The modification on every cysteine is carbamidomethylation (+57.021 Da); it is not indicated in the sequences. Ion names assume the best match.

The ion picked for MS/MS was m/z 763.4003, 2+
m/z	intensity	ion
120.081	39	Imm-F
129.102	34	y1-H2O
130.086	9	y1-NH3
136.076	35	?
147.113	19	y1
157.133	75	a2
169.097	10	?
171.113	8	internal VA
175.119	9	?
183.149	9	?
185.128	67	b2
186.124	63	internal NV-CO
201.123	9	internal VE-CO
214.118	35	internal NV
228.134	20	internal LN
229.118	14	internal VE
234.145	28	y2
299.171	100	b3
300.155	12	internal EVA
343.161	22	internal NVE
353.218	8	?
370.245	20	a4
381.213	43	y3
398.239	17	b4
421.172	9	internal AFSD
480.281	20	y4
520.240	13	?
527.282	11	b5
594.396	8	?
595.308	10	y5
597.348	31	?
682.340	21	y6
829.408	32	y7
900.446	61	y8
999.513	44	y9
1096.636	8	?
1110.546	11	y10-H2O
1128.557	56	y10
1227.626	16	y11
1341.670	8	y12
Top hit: ALNVEVAFSDVFSK - confident
Modified residues: none
Molecular formula: C70H108N16O22
Monoisotopic mass: 1524.7824 Da
Precursor mass error: +2.4 ppm
Matched intensity: 88%
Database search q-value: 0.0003
Observed mass: 1524.786 Da
Stretches of unproven order: A1-L2

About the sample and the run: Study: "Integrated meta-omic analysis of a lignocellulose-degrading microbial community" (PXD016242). A cellulose-degrading, methane-producing microbial consortium (SEM1b) enriched from a biogas reactor was grown on spruce cellulose and sampled over its life cycle at eight time points in triplicate flasks. Metaproteomics, with metatranscriptomics and metabolomics, was used to estimate absolute protein and RNA levels and protein-to-RNA ratios per population over time. Conditions of this sample: organism: SEM1b microbial consortium (Ruminiclostridium thermocellum, Coprothermobacter proteolyticus, Methanothermobacter thermautotrophicus and others); material: cells from culture; medium: spruce cellulose medium; time: 23 h. The peptides result from digestion with trypsin. The spectra come from Q Exactive, and fragmentation was by HCD.